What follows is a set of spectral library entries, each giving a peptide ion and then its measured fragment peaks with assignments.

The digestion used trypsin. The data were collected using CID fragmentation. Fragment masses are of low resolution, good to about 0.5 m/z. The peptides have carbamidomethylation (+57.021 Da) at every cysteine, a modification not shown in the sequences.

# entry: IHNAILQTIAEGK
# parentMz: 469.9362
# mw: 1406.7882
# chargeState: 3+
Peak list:
m/z: 261.07; Int: 67
m/z: 263.01; Int: 75
m/z: 373.92; Int: 102 y7++
m/z: 388.37; Int: 224
m/z: 395.78; Int: 161 b7++
m/z: 404.13; Int: 196 y4+
m/z: 418.17; Int: 106 b4-H2O+
m/z: 421.33; Int: 72
m/z: 430.37; Int: 63 y8++
m/z: 434.52; Int: 190
m/z: 435.45; Int: 66
m/z: 437.49; Int: 63
m/z: 444.04; Int: 75
m/z: 446.28; Int: 144 b8++
m/z: 451.31; Int: 61
m/z: 452.26; Int: 117
m/z: 453.25; Int: 82
m/z: 458.41; Int: 999
m/z: 459.29; Int: 66
m/z: 460.50; Int: 435
m/z: 461.32; Int: 452
m/z: 463.32; Int: 61
m/z: 463.99; Int: 799 prec-H2O+++
m/z: 493.56; Int: 77
m/z: 494.33; Int: 92
m/z: 502.99; Int: 217 b9++
m/z: 517.24; Int: 95 y5+
m/z: 549.28; Int: 114 b5+
m/z: 562.28; Int: 66
m/z: 565.24; Int: 146
m/z: 566.26; Int: 67
m/z: 594.43; Int: 68
m/z: 602.83; Int: 64 b11++
m/z: 618.30; Int: 144 y6+
m/z: 662.37; Int: 66 b6+
m/z: 675.33; Int: 123
m/z: 676.30; Int: 98
m/z: 678.35; Int: 134
m/z: 679.40; Int: 71
m/z: 738.36; Int: 164
$$$$
Chance of being right: 0.99